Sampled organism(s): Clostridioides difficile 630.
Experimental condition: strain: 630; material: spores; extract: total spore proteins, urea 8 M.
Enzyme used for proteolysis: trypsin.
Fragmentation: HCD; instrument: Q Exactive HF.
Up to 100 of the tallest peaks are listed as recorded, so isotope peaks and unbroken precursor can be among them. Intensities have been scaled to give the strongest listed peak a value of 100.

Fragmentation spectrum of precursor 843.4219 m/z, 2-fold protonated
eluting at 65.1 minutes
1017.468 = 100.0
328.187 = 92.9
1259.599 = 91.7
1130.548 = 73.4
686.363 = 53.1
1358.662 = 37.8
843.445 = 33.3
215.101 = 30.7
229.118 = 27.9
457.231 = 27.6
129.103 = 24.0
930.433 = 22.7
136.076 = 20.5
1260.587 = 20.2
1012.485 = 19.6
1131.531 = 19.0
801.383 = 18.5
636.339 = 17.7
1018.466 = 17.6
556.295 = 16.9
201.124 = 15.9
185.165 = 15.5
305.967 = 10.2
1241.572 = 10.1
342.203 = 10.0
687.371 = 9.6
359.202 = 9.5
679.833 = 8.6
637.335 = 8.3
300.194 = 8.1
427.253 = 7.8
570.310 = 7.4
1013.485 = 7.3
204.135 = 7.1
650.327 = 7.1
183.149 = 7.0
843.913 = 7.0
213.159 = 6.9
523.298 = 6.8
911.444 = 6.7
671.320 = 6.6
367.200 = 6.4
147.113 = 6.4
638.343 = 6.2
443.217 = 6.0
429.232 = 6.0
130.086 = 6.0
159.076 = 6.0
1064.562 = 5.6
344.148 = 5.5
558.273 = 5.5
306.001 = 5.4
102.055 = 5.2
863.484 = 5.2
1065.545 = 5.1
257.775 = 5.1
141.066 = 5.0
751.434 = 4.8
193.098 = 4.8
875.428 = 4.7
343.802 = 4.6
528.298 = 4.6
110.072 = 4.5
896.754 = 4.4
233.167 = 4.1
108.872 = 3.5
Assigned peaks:
147.11  y1 +K
204.14  y2 +G
367.20  y3 +Y
523.30  y4 +R
686.36  y5 +Y
801.38  y6 +D
930.43  y7 +E
1017.47  y8 +S
1130.55  y9 +L
1259.60  y10 +E
1358.66  y11 +V
679.83  y11++
215.10  b2 +VD
328.19  b3 +I
427.25  b4 +V
556.30  b5 +E
129.10  y1-H2O
130.09  y1-NH3
1241.57  y10-H2O
671.32  y11-NH3++
300.19  a3
185.17  internal-IV-CO
201.12  internal-LS
213.16  internal-IV
229.12  internal-DI
342.20  internal-IVE
429.23  internal-VELS
457.23  internal-DIVE
102.06  imm. E
136.08  imm. Y
687.37  y5 isotope
1018.47  y8 isotope
Top hit: VDIVELSEDYRYGK - 99%
Modified residues: none
Molecular formula: C75H116N18O26
Monoisotopic mass: 1684.8308 Da
Error: -0.9 ppm
Intensity explained: 74%
Bond coverage: 12 of 13
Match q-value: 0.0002
Protein match: DNA-directed RNA polymerase subunit alpha (rpoA, Q18CI5)
Protein's organism: Clostridioides difficile
Residues whose order the peaks leave open: V1-D2